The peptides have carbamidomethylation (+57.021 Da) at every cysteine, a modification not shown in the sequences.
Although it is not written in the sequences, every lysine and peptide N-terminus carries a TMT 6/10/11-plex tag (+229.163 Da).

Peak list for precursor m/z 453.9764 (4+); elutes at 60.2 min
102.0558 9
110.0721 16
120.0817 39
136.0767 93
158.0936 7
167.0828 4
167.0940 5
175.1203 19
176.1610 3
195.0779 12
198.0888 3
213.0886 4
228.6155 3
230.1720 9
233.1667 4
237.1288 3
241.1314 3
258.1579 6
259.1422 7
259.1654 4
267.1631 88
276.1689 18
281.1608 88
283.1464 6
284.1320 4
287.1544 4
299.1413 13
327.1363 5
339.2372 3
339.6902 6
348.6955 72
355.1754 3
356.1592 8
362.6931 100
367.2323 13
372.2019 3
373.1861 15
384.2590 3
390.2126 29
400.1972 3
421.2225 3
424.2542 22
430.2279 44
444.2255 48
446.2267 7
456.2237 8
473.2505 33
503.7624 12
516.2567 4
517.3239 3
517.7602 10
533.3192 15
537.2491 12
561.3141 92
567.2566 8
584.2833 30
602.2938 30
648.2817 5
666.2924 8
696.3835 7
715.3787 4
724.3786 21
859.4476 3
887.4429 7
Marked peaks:
  175.1203 y1
  276.1689 y2
  390.2126 y3
  537.2491 y4
  666.2924 y5
  367.2323 b1
  424.2542 b2
  561.3141 b3
  281.1608 b3^2
  724.3786 b4
  362.6931 b4^2
  887.4429 b5
  444.2255 b5^2
  517.7602 b6^2
  158.0936 y1-17
  258.1579 y2-18
  259.1422 y2-17
  372.2019 y3-18
  373.1861 y3-17
  473.2505 y4-64
  602.2938 y5-64
  648.2817 y5-18
  715.3787 y6-64
  339.2372 a1
  533.3192 a3
  696.3835 a4
  859.4476 a5
  299.1413 YY-28 internal
  327.1363 YY internal
  102.0558 imm(E)
  110.0721 imm(H)
  120.0817 imm(F)
  136.0767 imm(Y)
  230.1720 tag ion
Peptide: HGHYYFIEM[+15.9949]NTR [99%]
Modified residues: oxidation on M9
Molecular formula: C79[13C]4H118N21[15N]O22S
Mass error: +8.2 ppm
Bonds covered: 11 of 11
Protein match: Biotin carboxylase (Dhaf_3507, B8FQ64)
Location: 281-292
Measured neutral mass: 1811.876 Da
Residues whose order the peaks leave open: none

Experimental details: The sample under study is from Desulfitobacterium hafniense DCB-2. Experimental condition: strain: DCB-2; material: cells; extract: OFF-Gel peptide fraction; fraction: 10. Cleaved with trypsin. Spectra were acquired by HCD fragmentation; the instrument was Orbitrap Fusion Lumos.